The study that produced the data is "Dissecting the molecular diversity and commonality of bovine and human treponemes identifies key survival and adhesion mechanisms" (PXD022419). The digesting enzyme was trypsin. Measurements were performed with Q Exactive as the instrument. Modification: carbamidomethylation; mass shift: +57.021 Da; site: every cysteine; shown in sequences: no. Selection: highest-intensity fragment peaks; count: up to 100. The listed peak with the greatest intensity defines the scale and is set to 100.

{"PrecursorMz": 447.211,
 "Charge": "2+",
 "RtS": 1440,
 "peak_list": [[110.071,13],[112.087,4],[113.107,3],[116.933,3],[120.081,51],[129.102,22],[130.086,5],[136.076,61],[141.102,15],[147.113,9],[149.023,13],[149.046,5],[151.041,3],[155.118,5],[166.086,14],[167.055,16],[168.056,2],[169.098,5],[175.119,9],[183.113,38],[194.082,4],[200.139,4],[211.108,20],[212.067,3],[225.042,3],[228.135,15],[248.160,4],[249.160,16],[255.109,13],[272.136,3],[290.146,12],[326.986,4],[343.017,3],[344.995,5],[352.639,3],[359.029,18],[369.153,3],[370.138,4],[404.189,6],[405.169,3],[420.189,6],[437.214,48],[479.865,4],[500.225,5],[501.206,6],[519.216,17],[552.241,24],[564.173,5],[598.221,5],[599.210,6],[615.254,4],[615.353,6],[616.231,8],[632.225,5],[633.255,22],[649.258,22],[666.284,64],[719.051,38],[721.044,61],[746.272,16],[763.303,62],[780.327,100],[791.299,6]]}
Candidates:
1. LNNDRDF (confidence 0.98)
PTMs: none
Formula: C37H56N12O14
Calculated mass: 892.4039 Da
Explained intensity: 46%
Bond coverage: 5 of 6
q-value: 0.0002
Peaks accounted for: 112.087 imm R-NH3, 120.081 imm F, 166.086 y1, 200.139 a2, 211.108 b2-NH3, 228.135 b2, 272.136 int DR, 420.189 y3-NH3, 437.214 y3, 500.225 int NNDR, 501.206 int NDRD, 552.241 y4, 649.258 y5-NH3, 666.284 y5, 763.303 y6-NH3, 780.327 y6